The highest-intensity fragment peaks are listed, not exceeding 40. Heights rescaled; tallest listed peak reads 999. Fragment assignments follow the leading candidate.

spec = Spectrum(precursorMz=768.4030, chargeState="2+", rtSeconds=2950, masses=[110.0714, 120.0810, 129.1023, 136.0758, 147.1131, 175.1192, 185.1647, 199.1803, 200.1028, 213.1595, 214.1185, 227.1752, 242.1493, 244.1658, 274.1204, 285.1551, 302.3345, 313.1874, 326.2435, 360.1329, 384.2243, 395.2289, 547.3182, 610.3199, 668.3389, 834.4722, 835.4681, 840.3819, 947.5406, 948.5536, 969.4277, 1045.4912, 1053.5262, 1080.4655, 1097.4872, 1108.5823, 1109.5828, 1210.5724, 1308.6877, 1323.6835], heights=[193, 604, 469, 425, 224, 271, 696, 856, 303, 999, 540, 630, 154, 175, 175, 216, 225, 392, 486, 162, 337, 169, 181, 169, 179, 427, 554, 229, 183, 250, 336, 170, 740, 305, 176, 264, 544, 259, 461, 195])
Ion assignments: 147.1131 y1; 395.2289 y3; 668.3389 y5; 840.3819 y7; 969.4277 y8; 1097.4872 y9; 1210.5724 y10; 213.1595 b2; 326.2435 b3; 129.1023 y1-H2O; 1080.4655 y9-NH3; 185.1647 a2; 120.0810 immonium F
Best hit: LVLLQEGDSWFTK, probability 90%
Theoretical neutral mass: 1534.8031 Da
Share of listed intensity explained: 36%
Bond coverage: 8 of 12
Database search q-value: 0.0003
From protein: Uncharacterized protein (QR46_1182, A0A132NXL2)
Protein positions: 286-298
Organism: Giardia duodenalis

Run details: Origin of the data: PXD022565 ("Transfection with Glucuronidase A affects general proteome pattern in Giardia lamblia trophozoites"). The biological source of the sample is Giardia duodenalis assemblage B. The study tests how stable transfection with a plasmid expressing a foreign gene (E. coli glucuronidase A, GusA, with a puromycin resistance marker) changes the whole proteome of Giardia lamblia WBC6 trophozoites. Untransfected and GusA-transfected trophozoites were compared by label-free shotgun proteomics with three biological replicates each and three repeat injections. Sample details: strain: WBC6; material: trophozoites; genotype: wild type (untransfected); medium: modified TYI-S-33. Proteins were digested with trypsin. Run on Q Exactive HF, fragmented with HCD.